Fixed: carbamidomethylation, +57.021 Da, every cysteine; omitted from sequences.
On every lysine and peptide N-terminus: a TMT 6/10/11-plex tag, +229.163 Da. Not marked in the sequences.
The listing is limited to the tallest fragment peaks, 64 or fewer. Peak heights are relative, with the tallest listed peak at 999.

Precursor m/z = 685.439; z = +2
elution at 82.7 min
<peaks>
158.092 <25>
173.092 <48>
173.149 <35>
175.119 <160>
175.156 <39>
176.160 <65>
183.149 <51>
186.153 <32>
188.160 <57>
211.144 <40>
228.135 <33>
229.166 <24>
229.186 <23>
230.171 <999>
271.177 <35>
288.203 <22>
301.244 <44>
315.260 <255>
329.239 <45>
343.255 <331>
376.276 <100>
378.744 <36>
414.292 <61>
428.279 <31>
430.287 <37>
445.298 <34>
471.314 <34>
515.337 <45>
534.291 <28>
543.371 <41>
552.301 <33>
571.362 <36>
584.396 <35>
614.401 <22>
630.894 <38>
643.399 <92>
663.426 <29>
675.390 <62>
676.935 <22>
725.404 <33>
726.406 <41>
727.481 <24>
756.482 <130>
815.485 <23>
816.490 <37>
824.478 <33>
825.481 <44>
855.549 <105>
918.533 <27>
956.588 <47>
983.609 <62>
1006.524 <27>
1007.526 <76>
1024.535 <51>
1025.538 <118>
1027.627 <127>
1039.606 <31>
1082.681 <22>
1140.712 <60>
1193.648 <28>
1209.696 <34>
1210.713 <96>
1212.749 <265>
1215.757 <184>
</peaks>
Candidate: LATQLVQVLR
P(correct): 0.99
PTMs: only the fixed ones
Molecular formula: C59[13C]4H113N16[15N]O16
Calculated monoisotopic mass: 1368.8656 Da
Share of listed intensity explained: 53%
Bond coverage: 9 of 9
Termini: one end was not made by the enzyme
Residues the ladder does not order: none
Peak annotations:
<peaks>
158.092 <25> y1-NH3
173.092 <48> none
173.149 <35> none
175.119 <160> y1
175.156 <39> none
176.160 <65> none
183.149 <51> none
186.153 <32> none
188.160 <57> none
211.144 <40> none
228.135 <33> none
229.166 <24> none
229.186 <23> none
230.171 <999> intact tag
271.177 <35> y2-NH3
288.203 <22> y2
301.244 <44> none
315.260 <255> a1
329.239 <45> none
343.255 <331> b1
376.276 <100> none
378.744 <36> none
414.292 <61> b2
428.279 <31> y7++
430.287 <37> none
445.298 <34> none
471.314 <34> none
515.337 <45> b3
534.291 <28> none
543.371 <41> none
552.301 <33> none
571.362 <36> none
584.396 <35> none
614.401 <22> y5
630.894 <38> none
643.399 <92> b4
663.426 <29> none
675.390 <62> none
676.935 <22> none
725.404 <33> none
726.406 <41> none
727.481 <24> y6
756.482 <130> b5
815.485 <23> none
816.490 <37> none
824.478 <33> none
825.481 <44> none
855.549 <105> b6
918.533 <27> none
956.588 <47> y8
983.609 <62> b7
1006.524 <27> none
1007.526 <76> none
1024.535 <51> none
1025.538 <118> none
1027.627 <127> y9
1039.606 <31> none
1082.681 <22> b8
1140.712 <60> none
1193.648 <28> none
1209.696 <34> none
1210.713 <96> none
1212.749 <265> none
1215.757 <184> none
</peaks>

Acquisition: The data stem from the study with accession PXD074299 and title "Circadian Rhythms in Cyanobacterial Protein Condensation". The sample derives from Synechococcus elongatus PCC 7942 = FACHB-805. Recorded for this sample: strain: PCC 7942; time: dusk; extract: insoluble pellet fraction. Digestion protease: trypsin. Fragmentation: HCD; instrument: Orbitrap Fusion Lumos.